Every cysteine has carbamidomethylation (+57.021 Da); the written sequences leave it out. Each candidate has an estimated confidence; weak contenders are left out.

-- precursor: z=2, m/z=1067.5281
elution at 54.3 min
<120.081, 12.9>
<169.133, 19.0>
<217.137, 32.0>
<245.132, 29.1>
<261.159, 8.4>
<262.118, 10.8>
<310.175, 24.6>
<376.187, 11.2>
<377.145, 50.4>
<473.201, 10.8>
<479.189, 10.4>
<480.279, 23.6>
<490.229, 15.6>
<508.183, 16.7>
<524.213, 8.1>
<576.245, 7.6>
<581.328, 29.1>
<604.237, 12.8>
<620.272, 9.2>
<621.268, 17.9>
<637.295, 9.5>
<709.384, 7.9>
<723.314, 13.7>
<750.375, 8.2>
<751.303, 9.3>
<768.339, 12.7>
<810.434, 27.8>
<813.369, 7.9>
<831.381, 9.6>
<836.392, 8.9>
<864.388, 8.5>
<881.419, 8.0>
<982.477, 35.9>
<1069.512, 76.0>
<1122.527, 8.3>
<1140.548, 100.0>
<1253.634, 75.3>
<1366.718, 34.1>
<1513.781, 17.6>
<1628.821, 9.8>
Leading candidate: LMFNDFLLASGDTQTGIYK
Estimated probability: 0.99
Mods: none
Mass error: -1.7 ppm
Intensity explained: 86%
Bonds covered: 13 of 18
Protein match: Hydroxymethylglutaryl-CoA synthase, mitochondrial (HMGCS2, Q2KIE6)
Neutral mass: 2133.042 Da
Residues the ladder does not order: L1-M2, F3-N4, G11-D12, G16-I17, Y18-K19
Peak identities:
imm(F) 120.08
a2 217.14
b2 245.13
internal FL 261.16
internal FN 262.12
y2 310.18
internal DFL 376.19
internal FND 377.15
y4 480.28
internal NDFL 490.23
internal MFND 508.18
internal FNDF 524.21
y5 581.33
b5-NH3 604.24
b5 621.27
y6 709.38
b6-NH3 751.30
b6 768.34
y7 810.43
b7-NH3 864.39
b7 881.42
y9 982.48
y10 1069.51
y11 1140.55
y12 1253.63
y13 1366.72
y14 1513.78
y15 1628.82

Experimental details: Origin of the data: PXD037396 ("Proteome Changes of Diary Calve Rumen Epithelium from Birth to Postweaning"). Material from Bos taurus was analysed. Conditions of this sample: strain: Holstein; material: rumen epithelium. Peptides were generated by digestion with trypsin. For these measurements the instrument was Q Exactive HF and fragmentation was done by HCD.